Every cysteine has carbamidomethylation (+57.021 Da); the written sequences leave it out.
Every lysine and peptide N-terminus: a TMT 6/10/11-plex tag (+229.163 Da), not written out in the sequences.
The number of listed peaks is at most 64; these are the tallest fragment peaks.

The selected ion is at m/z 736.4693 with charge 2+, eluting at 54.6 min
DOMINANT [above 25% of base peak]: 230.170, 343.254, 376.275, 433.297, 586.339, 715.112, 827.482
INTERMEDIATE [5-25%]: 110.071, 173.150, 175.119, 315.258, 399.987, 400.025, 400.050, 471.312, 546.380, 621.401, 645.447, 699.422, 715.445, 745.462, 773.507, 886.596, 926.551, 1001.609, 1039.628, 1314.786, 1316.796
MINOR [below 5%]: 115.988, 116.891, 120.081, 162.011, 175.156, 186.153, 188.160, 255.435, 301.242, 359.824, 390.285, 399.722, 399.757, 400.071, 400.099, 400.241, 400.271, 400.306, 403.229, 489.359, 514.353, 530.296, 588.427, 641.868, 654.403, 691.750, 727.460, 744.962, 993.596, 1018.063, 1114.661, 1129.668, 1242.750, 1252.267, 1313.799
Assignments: y1 +K (376.275), y2 +G (433.297), y3 +L (546.380), y4 +V (645.447), y5 +Q (773.507), y6 +L (886.596), y7 +D (1001.609), y8 +Q (1129.668), b1 +L (343.254), b2 +Q (471.312), b3 +D (586.339), b4 +L (699.422), b5 +Q (827.482), b6 +V (926.551), b7 +L (1039.628), a1 (315.258), prec-H2O 2+ (727.460), intact tag (230.170)
Possible identities:
1) LQDLQVLGK - 99%
Modified residues: only the fixed ones; Molecular formula: C61[13C]8H120N14[15N]2O18; Mass error: +4.4 ppm; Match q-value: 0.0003; Protein match: Apolipoprotein B-100 (Apob, Q7TMA5); Species: Rattus norvegicus; Order not shown by the fragments: none

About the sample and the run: Derived from Rattus norvegicus. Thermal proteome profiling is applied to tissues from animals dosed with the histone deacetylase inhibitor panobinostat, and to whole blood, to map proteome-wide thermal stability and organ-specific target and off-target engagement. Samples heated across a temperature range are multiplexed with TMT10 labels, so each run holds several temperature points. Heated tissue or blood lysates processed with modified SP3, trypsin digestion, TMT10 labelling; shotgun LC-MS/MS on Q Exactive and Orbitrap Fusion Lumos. Cleavage enzyme: trypsin. How were the ions fragmented? By HCD.